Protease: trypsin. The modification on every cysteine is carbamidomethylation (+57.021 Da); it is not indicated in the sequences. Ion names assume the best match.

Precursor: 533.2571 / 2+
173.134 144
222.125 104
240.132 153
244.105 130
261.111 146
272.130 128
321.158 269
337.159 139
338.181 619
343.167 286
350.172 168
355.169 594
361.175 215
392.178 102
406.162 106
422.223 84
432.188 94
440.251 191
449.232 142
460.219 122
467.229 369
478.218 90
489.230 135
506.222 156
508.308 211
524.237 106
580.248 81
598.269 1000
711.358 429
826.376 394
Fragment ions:
| m/z | ion |
|---|---|
| 222.13 | b2-H2O |
| 240.13 | b2 |
| 321.16 | y2-NH3 |
| 338.18 | y2 |
| 467.23 | y3 |
| 580.25 | y4-H2O |
| 598.27 | y4 |
| 711.36 | y5 |
| 826.38 | y6 |
Peptide call: [Gln->pyro-Glu]-QKDIMEYR, probability 0.99
Modified residues: cyclisation to pyroglutamate on the N-terminus
Observed mass: 1064.500 Da